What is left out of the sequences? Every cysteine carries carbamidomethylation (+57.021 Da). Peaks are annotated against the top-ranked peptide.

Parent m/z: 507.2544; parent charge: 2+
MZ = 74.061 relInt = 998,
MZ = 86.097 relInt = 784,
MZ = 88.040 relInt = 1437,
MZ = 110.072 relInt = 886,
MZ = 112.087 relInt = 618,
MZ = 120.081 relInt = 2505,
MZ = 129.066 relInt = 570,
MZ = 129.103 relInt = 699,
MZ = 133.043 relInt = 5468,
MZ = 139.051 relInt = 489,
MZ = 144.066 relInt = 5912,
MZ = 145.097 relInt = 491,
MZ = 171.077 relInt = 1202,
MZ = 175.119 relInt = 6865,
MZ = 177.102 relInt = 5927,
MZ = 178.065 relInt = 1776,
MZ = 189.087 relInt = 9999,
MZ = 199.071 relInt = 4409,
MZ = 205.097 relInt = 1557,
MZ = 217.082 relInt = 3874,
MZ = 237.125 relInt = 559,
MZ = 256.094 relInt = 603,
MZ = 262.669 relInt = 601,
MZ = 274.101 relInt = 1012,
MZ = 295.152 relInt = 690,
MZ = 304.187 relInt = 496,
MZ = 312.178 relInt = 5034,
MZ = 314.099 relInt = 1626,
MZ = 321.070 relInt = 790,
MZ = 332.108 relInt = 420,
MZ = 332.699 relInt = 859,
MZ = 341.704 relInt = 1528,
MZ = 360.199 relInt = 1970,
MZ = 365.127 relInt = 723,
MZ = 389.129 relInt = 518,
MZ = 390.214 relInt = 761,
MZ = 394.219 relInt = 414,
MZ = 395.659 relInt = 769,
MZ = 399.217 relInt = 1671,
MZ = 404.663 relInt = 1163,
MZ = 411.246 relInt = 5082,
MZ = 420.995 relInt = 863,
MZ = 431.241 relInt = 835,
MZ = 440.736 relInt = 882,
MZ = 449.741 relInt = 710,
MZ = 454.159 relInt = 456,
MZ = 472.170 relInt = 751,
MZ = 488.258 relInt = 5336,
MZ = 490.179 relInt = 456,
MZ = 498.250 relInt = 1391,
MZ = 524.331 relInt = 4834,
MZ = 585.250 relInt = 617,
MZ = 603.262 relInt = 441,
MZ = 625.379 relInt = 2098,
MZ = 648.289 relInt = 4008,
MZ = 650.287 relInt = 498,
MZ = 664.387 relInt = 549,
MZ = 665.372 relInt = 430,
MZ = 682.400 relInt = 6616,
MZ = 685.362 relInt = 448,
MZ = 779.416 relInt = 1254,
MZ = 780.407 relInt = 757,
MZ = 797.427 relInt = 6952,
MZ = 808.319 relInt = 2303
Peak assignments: 175.119 y(1), 312.178 y(2), 411.246 y(3), 524.331 y(4), 262.669 y(4)²⁺, 625.379 y(5), 682.400 y(6), 341.704 y(6)²⁺, 797.427 y(7), 399.217 y(7)²⁺, 449.741 y(8)²⁺, 217.082 b(2), 332.108 b(3), 389.129 b(4), 490.179 b(5), 603.262 b(6), 295.152 y(2)-NH3, 394.219 y(3)-NH3, 304.187 y(5)-H2O²⁺, 664.387 y(6)-H2O, 665.372 y(6)-NH3, 332.699 y(6)-H2O²⁺, 779.416 y(7)-H2O, 780.407 y(7)-NH3, 390.214 y(7)-H2O²⁺, 440.736 y(8)-H2O²⁺, 199.071 b(2)-H2O, 314.099 b(3)-H2O, 472.170 b(5)-H2O, 585.250 b(6)-H2O, 88.040 a(1), 189.087 a(2), 498.250 prec-H2O²⁺, 74.061 imm(T), 86.097 imm(L/I), 110.072 imm(H), 112.087 imm(R-NH3)
Suggested sequence: DTDGTLVHR (0.99)
Elemental formula: C41H68N14O16
Calculated mass: 1012.4938 Da
Intensity explained: 62%
Species: Frankia alni
Observed mass: 1012.494 Da
Residues the ladder does not order: none

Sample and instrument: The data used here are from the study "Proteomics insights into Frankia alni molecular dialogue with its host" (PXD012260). Sample from Frankia alni ACN14a. The peptides come from proteins digested with trypsin. Spectra were acquired on Q Exactive.